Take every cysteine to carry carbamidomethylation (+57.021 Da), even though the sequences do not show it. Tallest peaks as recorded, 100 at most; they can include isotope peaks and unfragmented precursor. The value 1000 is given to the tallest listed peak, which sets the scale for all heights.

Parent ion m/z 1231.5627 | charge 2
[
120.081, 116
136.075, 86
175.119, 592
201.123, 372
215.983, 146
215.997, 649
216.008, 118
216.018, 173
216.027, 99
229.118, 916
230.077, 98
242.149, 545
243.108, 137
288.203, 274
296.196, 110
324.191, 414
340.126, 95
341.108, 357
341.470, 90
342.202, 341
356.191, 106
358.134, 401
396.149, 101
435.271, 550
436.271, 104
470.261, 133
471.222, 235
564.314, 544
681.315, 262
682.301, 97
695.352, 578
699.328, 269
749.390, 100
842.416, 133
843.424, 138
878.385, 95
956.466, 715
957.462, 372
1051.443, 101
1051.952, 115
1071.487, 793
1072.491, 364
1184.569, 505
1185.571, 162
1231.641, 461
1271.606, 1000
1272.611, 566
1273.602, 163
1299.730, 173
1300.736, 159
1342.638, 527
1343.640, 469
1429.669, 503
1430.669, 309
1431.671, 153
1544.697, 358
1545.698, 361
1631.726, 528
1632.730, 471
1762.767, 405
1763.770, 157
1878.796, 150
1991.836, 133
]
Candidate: NVIQNDM(ox)SDSASLDNFMEFLR (very likely, 90%)
PTMs: oxidation on M7 | Molecular formula: C103H160N28O38S2 | Calculated monoisotopic mass: 2461.0890 Da | Matched intensity: 70% | Cleavages seen: 14 of 20 | Precursor neutral mass: 2461.111 Da
Annotation: 120.081 = immonium F, 175.119 = y1, 201.123 = SL internal, 229.118 = LD internal, 230.077 = ND internal, 242.149 = IQ internal, 243.108 = QN internal, 288.203 = y2, 356.191 = IQN internal, 358.134 = QND internal, 435.271 = y3, 436.271 = y3 M+1, 564.314 = y4, 695.352 = y5, 842.416 = y6, 843.424 = y6 M+1, 956.466 = y7, 957.462 = y7 M+1, 1071.487 = y8, 1072.491 = y8 M+1, 1184.569 = y9, 1185.571 = y9 M+1, 1271.606 = y10, 1272.611 = y10 M+1, 1342.638 = y11, 1343.640 = y11 M+1, 1429.669 = y12, 1430.669 = y12 M+1, 1431.671 = y12 M+2, 1544.697 = y13, 1545.698 = y13 M+1, 1631.726 = y14, 1632.730 = y14 M+1

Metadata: Sample conditions: organism: microbial mat metagenome (Epsilon- and Gammaproteobacteria); material: filamentous microbial biofilm; setting: shallow-water marine gas vent, about 3 m depth; extract: total protein, Laemmli buffer and urea, in-gel trypsin digest; method: label-free nanoLC-MS/MS, C18, Q Exactive HF, data-dependent acquisition. The protease used was trypsin.